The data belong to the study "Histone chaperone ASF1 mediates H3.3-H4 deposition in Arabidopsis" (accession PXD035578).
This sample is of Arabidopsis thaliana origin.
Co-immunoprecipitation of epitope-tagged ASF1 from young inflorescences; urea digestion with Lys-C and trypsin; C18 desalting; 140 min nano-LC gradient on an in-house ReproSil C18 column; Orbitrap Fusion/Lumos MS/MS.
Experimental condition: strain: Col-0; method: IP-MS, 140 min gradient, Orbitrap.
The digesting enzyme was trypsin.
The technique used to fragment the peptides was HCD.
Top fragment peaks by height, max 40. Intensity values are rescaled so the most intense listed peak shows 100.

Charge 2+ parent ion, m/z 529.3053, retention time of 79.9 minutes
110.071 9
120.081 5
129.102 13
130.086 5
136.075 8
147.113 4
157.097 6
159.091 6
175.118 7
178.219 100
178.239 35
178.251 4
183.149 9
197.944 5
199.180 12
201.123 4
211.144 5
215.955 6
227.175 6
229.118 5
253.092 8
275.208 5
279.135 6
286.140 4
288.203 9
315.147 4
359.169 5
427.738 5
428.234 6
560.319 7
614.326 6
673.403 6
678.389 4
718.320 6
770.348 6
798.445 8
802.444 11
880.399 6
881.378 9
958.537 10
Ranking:
1) VGVELWQVK (prob. 99%)
Modified residues: none
Elemental formula: C50H80N12O13
Monoisotopic mass: 1056.5968 Da
Precursor mass error: -0.7 ppm
Bond coverage: 6 of 8
Precursor neutral mass: 1056.596 Da
Termini: one end was not made by the enzyme
Stretches of unproven order: W6-V8
Peaks accounted for: 147.113 y1; 560.319 y4; 673.403 y5; 802.444 y6; 958.537 y8; 157.097 b2; 130.086 y1-NH3; 129.102 a2; 159.091 imm(W)